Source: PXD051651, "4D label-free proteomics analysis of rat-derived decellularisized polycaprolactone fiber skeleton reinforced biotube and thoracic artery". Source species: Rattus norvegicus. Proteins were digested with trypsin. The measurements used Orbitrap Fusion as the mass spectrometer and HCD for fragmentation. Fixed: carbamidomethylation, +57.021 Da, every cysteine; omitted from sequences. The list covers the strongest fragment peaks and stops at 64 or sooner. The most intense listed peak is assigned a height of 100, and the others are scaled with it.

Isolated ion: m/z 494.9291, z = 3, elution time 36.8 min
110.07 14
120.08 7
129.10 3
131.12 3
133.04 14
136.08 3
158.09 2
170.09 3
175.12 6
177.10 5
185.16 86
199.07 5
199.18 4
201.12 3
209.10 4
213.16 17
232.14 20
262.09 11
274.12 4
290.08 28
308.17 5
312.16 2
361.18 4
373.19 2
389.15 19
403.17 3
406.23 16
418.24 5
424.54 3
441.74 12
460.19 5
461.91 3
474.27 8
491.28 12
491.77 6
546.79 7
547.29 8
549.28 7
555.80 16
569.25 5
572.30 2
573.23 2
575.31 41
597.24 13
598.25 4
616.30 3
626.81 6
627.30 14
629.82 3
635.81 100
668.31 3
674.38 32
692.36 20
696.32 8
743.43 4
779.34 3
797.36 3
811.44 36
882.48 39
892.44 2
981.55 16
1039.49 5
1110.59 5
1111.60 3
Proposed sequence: VICEVAHVTLEGR [99%]
Modified residues: only the fixed ones
Theoretical neutral mass: 1481.7660 Da
Precursor mass error: -0.4 ppm
Source protein: Tyrosine-protein phosphatase non-receptor type substrate 1 (Sirpa, P97710)
Position in protein: 227-239
Peak assignments:
110.07 14 imm H
120.08 7 n/a
129.10 3 n/a
131.12 3 n/a
133.04 14 imm C(cam)
136.08 3 n/a
158.09 2 y1-17
170.09 3 n/a
175.12 6 y1
177.10 5 n/a
185.16 86 a2
199.07 5 n/a
199.18 4 n/a
201.12 3 internal VT
209.10 4 internal AH
213.16 17 b2
232.14 20 y2
262.09 11 internal CE-28
274.12 4 internal IC
290.08 28 internal CE
308.17 5 internal VAH
312.16 2 n/a
361.18 4 y3
373.19 2 b3
389.15 19 internal CEV
403.17 3 internal ICE
406.23 16 y7^2
418.24 5 n/a
424.54 3 n/a
441.74 12 y8^2
460.19 5 internal CEVA
461.91 3 y12^3
474.27 8 y4
491.28 12 y9^2
491.77 6 n/a
546.79 7 y10-18^2
547.29 8 y10-17^2
549.28 7 n/a
555.80 16 y10^2
569.25 5 n/a
572.30 2 n/a
573.23 2 n/a
575.31 41 y5
597.24 13 n/a
598.25 4 n/a
616.30 3 n/a
626.81 6 y11-18^2
627.30 14 y11-17^2
629.82 3 n/a
635.81 100 y11^2
668.31 3 n/a
674.38 32 y6
692.36 20 y12^2
696.32 8 n/a
743.43 4 n/a
779.34 3 n/a
797.36 3 n/a
811.44 36 y7
882.48 39 y8
892.44 2 n/a
981.55 16 y9
1039.49 5 n/a
1110.59 5 y10
1111.60 3 n/a